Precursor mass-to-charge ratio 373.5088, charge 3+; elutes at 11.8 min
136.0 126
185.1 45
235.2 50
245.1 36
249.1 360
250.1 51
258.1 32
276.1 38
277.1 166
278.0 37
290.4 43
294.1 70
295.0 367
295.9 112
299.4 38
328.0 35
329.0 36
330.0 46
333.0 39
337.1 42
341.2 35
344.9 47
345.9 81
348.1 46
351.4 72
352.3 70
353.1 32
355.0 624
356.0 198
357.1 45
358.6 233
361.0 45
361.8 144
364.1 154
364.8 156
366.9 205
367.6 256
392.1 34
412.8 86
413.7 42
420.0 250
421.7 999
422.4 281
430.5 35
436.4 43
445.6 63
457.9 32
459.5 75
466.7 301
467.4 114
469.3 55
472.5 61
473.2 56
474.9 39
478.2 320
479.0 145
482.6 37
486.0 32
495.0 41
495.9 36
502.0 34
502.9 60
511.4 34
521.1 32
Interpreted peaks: y7++ 421.7; y8++ 478.2; b2 277.1; b3 392.1; y7-H2O++ 412.8; a2 249.1; y6++ or a3 364.1; parent-H2O+++ 367.6; Y immonium 136.0
Top candidate: YLDEEGHQK
Confidence: 99%
Chemical formula: C48H71N13O18
Precursor error: +0.5 ppm
Bond coverage: 3 of 8
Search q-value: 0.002
Specificity: one end was not made by the enzyme
Stretches of unproven order: E4-K9

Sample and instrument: Conditions of this sample: run type: standard; material: synthetic tryptic peptide pool. The peptide ions were fragmented by CID; the mass spectrometer was Orbitrap Fusion ETD. Fragments were measured at unit resolution, so match them within 0.5 m/z. The peptides are synthetic standards.